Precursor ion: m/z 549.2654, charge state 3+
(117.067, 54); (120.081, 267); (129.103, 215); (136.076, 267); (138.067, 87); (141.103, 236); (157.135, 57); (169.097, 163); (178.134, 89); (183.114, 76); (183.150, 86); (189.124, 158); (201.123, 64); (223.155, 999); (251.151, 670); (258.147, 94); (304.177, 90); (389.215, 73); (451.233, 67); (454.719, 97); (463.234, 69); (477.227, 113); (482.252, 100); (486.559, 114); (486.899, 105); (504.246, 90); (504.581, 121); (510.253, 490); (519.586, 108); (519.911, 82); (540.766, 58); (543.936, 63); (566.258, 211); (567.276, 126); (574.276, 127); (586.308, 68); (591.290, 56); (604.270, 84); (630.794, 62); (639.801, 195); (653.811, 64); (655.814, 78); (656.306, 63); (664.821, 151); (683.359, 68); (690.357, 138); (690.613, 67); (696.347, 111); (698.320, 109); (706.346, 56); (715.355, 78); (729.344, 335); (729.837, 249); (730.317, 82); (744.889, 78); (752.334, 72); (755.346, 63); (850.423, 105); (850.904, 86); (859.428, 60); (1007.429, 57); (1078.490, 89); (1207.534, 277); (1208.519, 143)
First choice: HIAEDADRKYEEVA
Assignment confidence: 99%
Precursor mass error: +0.0 ppm
Explained intensity: 45%
Backbone bonds with an ion: 7 of 13
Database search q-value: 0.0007
Species: Homo sapiens
Order not shown by the fragments: H1-I2, A3-E4, A6-D7, K9-E11, V13-A14
Annotated peaks: 223.155 = a2, 251.151 = b2, 510.253 = b9-NH3²⁺, 729.344 = b12²⁺, 136.076 = imm. Y, 566.258 = b5, 189.124 = y2, 664.821 = b11²⁺, 698.320 = y12²⁺, 454.719 = b8²⁺, 304.177 = b3-H2O, 655.814 = b11-H2O²⁺, 752.334 = b7, 451.233 = b4, 653.811 = y11-H2O²⁺, 656.306 = b11-NH3²⁺, 540.766 = y9²⁺, 591.290 = b10-H2O²⁺

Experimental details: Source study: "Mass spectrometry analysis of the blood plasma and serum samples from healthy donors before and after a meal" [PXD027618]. Sample source (organism): Homo sapiens. A protease was not used on the sample before the peptides were measured. The mass spectrometer was Q Exactive HF.